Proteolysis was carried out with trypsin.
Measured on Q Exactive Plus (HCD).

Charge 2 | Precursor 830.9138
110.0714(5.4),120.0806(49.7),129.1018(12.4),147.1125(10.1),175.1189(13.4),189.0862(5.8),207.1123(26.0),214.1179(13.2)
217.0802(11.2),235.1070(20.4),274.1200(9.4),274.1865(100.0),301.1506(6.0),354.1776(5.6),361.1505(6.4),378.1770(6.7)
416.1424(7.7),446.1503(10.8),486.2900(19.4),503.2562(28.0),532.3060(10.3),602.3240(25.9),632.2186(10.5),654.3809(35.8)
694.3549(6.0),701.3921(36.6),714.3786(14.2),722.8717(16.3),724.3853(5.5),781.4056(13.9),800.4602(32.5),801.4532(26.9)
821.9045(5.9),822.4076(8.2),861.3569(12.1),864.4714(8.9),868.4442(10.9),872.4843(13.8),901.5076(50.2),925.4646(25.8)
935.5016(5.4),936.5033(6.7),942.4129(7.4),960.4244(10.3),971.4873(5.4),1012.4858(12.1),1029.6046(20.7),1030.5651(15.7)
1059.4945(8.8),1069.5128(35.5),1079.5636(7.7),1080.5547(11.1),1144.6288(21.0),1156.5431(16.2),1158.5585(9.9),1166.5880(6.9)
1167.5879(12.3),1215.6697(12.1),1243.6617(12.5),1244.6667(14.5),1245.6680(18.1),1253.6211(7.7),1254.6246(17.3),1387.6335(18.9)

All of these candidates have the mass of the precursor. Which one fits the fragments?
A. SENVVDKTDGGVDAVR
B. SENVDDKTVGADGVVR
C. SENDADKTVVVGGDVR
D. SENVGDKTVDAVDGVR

C, that is, SENDADKTVVVGGDVR. Totals of matched b and y ions: 5 for A, 5 for B, 19 for C and 5 for D.

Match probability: 0.99
Assigned peaks: y2 = 274.1865 | y9 = 901.5076 | y7 = 701.3921 | y8 = 800.4602 | y5 = 503.2562 | y6 = 602.3240 | y11 = 1144.6288 | y10 = 1029.6046 | b14 = 1387.6335 | y14^2+ = 722.8717 | y1 = 175.1189 | int(VGG) = 214.1179 | y12 = 1215.6697 | b8 = 861.3569 | b2 = 217.0802 | b4 = 446.1503 | b6 = 632.2186 | b9 = 960.4244 | b11 = 1158.5585 | b10 = 1059.4945 | precursor-H2O^2+ 13C = 822.4076 | int(NDAD) = 416.1424 | b9-H2O = 942.4129 | precursor-H2O^2+ = 821.9045 | a2 = 189.0862